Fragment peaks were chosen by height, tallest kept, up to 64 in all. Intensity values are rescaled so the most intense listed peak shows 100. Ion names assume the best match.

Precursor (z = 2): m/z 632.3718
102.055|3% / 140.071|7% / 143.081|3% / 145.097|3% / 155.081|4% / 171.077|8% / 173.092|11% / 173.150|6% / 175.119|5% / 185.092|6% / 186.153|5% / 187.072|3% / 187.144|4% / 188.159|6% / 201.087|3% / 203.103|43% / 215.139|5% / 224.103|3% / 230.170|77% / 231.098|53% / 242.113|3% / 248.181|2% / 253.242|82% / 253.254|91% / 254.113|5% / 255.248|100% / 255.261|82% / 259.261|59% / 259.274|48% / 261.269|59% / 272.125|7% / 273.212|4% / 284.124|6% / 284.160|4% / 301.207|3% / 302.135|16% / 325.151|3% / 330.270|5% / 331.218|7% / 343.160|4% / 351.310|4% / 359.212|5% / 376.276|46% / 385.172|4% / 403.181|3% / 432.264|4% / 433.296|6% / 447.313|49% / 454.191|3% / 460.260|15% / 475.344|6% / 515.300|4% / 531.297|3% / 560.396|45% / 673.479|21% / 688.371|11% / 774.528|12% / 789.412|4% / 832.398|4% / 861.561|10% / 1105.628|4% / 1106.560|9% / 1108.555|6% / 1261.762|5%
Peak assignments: y1 +K(tmt) (376.28), y2 +A (447.31), y3 +L (560.40), y4 +L (673.48), y5 +T (774.53), y6 +S (861.56), b2 +TE (231.10), b3 +A (302.14), b4 +T (403.18), b3-H2O (284.12), b4-H2O (385.17), a2 (203.10), immonium E (102.06), tag ion (230.17)
Best candidate: TEATSTLLAK(tmt) [0.99]
PTMs: a TMT 6/10/11-plex tag on K10
Calculated monoisotopic mass: 1262.7285 Da
Mass error: +0.5 ppm
Bond coverage: 8 of 9
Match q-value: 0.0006

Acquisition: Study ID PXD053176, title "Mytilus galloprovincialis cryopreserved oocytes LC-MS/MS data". In terms of species, the sample is from Mytilus galloprovincialis. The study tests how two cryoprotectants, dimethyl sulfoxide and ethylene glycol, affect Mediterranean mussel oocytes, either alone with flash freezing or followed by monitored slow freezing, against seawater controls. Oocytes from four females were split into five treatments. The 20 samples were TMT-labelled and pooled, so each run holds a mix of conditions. Sample conditions: material: oocytes; multiplexed conditions: seawater control, DMSO 1.5 M, ethylene glycol 1.5 M, each cryoprotectant with flash freezing or monitored slow freezing; fraction: 3. The proteins underwent trypsin digestion. MS instrument: LTQ Orbitrap Elite.